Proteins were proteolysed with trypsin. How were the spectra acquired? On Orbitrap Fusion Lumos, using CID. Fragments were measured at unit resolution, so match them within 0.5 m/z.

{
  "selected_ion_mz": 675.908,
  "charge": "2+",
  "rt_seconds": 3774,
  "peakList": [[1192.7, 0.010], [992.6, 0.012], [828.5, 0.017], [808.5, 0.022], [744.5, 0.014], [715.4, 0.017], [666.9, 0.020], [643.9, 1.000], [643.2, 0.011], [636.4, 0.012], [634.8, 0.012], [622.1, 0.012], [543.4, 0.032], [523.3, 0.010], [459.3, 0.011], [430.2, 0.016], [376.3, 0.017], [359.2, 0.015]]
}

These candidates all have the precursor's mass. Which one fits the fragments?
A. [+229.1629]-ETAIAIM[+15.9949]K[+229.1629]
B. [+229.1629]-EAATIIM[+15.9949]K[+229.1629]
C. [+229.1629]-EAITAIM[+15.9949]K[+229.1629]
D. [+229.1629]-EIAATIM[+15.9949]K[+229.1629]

Final answer: C, [+229.1629]-EAITAIM[+15.9949]K[+229.1629]. Totals of matched b and y ions: 8 for A, 8 for B, 11 for C and 9 for D.

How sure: very strong, 99%
Peaks accounted for: 543.4 b3, 808.5 y5, 666.9 parent-H2O(2+), 715.4 b5, 376.3 y1, 828.5 b6, 430.2 b2, 636.4 y3, 523.3 y2